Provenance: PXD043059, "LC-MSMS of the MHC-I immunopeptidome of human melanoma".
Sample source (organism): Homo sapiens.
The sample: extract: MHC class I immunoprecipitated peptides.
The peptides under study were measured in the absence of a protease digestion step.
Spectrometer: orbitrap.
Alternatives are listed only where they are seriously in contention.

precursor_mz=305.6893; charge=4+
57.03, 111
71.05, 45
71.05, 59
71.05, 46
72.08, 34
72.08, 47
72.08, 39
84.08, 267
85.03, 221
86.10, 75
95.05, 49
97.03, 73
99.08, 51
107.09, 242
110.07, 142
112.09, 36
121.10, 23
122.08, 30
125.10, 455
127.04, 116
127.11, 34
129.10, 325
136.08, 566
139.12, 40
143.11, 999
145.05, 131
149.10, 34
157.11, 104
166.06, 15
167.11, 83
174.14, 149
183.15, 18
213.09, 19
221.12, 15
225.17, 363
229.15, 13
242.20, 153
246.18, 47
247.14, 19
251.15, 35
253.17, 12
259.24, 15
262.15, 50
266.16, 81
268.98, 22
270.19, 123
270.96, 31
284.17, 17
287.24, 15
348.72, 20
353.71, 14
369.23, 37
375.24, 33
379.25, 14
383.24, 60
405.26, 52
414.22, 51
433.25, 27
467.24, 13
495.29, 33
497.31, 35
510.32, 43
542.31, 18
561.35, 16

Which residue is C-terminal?
Valine, i.e. V.

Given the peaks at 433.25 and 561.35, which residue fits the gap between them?
The difference is 128.10, which corresponds to lysine (K), residue mass 128.09.

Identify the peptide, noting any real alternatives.
RIYKYIHKV (0.99)

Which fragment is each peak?
72.08: imm V
84.08: imm K-NH3
86.10: imm L/I
110.07: imm H
112.09: imm R-NH3
136.08: imm Y
229.15: y2-NH3
242.20: a2
246.18: y2
253.17: b2-NH3
270.19: b2
353.71: b5-H2O++
379.25: int. IHK
383.24: y3
405.26: a3
414.22: int. YIH
433.25: b3
542.31: int. KYIH
561.35: b4

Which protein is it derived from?
Methylsterol monooxygenase 1 (MSMO1, Q15800), residues 164 to 172.